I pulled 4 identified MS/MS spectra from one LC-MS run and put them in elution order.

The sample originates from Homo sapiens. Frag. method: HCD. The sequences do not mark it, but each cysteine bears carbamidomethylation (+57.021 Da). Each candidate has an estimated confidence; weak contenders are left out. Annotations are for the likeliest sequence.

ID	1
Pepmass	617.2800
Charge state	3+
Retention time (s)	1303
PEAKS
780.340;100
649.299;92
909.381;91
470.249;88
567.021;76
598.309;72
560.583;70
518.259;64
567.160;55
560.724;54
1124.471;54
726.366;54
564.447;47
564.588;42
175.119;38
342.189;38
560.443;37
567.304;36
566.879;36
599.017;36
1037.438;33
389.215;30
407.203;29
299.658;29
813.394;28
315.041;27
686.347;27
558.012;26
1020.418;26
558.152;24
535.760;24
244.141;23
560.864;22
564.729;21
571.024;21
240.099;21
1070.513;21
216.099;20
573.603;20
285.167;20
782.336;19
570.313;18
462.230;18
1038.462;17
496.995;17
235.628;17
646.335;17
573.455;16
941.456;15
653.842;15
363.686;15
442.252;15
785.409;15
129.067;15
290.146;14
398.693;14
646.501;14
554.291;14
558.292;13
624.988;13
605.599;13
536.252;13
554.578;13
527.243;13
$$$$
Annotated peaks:
- 129.067: int. GA
- 175.119: y1
- 216.099: int. QS
- 235.628: b5++
- 285.167: b3
- 290.146: y2
- 299.658: b6++
- 342.189: b4
- 363.686: b7++
- 389.215: y3
- 398.693: b8-NH3++
- 407.203: b8++
- 442.252: a5
- 462.230: b9-H2O++
- 470.249: b5
- 518.259: y4
- 527.243: b10-NH3++
- 535.760: b10++
- 570.313: a6
- 598.309: b6
- 649.299: y5
- 726.366: b7
- 780.340: y6
- 785.409: a8
- 813.394: b8
- 909.381: y7
- 941.456: b9
- 1020.418: y8-NH3
- 1037.438: y8
- 1124.471: y9
Best candidate: RGAGQQQSQEMMEVDR - 99%
Intensity explained: 54%
Measured neutral mass: 1848.818 Da
Order not fixed by the main ion series: R1-A3

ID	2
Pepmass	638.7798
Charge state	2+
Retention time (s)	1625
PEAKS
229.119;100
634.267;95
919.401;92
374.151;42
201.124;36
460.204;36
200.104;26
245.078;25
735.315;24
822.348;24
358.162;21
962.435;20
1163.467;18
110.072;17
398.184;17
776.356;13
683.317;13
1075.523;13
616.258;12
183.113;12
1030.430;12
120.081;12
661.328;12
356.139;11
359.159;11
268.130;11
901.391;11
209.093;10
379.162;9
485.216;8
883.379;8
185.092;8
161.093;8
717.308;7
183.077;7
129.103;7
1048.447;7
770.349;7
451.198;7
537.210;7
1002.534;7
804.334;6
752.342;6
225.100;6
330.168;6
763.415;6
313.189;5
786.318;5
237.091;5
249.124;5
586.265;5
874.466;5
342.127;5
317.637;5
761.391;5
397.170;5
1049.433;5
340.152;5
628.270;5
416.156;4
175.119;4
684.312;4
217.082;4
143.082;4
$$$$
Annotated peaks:
- 110.072: immonium H
- 185.092: int. PS
- 201.124: a2
- 217.082: int. DE-CO
- 225.100: int. HS
- 229.119: b2
- 237.091: y2
- 245.078: int. DE
- 317.637: y5++
- 330.168: a3
- 340.152: b3-H2O
- 356.139: y3-H2O
- 358.162: b3
- 359.159: y6-H2O++
- 374.151: y3
- 398.184: int. PYH
- 451.198: y8-H2O++
- 460.204: y8++
- 485.216: int. PYHS
- 537.210: y4
- 616.258: y5-H2O
- 634.267: y5
- 683.317: int. PSTPYH
- 717.308: y6-H2O
- 735.315: y6
- 804.334: y7-H2O
- 822.348: y7
- 901.391: y8-H2O
- 919.401: y8
- 1030.430: y9-H2O
- 1048.447: y9
- 1163.467: y10
Best candidate: IDEPSTPYHSM - 99%
Intensity explained: 73%
Measured neutral mass: 1275.545 Da
Order not fixed by the main ion series: S10-M11

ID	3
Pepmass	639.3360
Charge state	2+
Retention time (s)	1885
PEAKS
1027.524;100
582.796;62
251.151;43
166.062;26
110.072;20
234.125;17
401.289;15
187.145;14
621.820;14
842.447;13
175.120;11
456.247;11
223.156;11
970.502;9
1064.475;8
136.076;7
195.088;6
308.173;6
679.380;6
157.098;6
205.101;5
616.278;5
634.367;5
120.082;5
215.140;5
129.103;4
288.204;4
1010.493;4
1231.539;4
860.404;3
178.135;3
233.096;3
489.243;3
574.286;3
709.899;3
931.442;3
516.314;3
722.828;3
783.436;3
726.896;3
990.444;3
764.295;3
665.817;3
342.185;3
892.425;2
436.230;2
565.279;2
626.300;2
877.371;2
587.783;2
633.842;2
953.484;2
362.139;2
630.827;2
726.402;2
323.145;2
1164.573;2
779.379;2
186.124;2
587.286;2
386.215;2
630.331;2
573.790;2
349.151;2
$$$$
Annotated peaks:
- 110.072: immonium H
- 136.076: immonium Y
- 175.120: y1
- 195.088: int. HG
- 223.156: a2
- 251.151: b2
- 288.204: y2
- 308.173: b3
- 323.145: int. HGQ
- 349.151: int. GQY
- 401.289: y3
- 436.230: b4
- 516.314: y4
- 573.790: y9-H2O++
- 574.286: y9-NH3++
- 582.796: y9++
- 630.331: precursor-H2O++
- 630.827: precursor-NH3++
- 679.380: y5
- 842.447: y6
- 953.484: y7-NH3
- 970.502: y7
- 1010.493: y8-NH3
- 1027.524: y8
- 1164.573: y9
Best candidate: IHGQYYDLLR - 99%
Intensity explained: 63%
Measured neutral mass: 1276.657 Da
Order not fixed by the main ion series: none

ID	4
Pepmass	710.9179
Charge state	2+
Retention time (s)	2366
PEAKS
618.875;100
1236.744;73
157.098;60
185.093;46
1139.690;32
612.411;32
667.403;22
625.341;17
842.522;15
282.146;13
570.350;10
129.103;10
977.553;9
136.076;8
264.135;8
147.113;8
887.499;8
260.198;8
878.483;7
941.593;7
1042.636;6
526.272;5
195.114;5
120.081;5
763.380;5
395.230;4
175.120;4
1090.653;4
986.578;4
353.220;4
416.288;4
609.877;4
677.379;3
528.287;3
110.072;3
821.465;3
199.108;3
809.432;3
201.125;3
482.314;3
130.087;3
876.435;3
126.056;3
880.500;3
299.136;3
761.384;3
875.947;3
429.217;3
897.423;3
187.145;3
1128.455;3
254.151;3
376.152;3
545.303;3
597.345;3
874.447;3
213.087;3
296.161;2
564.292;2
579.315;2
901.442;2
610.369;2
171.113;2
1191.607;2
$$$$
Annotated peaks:
- 129.103: y1-H2O
- 130.087: y1-NH3
- 147.113: y1
- 157.098: a2
- 171.113: int. PT-CO
- 185.093: b2
- 195.114: int. PP
- 199.108: int. PT
- 201.125: int. TV
- 254.151: a3
- 260.198: y2
- 264.135: b3-H2O
- 282.146: b3
- 296.161: int. PPT
- 353.220: int. VPVG
- 395.230: int. PPTV
- 416.288: y4
- 429.217: int. PTVM
- 526.272: int. PPTVM
- 528.287: int. PTVMV
- 570.350: y11++
- 579.315: b6
- 609.877: y12-H2O++
- 612.411: y6
- 618.875: y12++
- 625.341: int. PPTVMV
- 667.403: y13++
- 809.432: b8
- 842.522: y8
- 941.593: y9
- 1042.636: y10
- 1139.690: y11
- 1236.744: y12
Best candidate: SPPPTVMVPVGVLK - 99%
Intensity explained: 82%
Measured neutral mass: 1419.821 Da
Order not fixed by the main ion series: M7-V8, P9-V10, G11-V12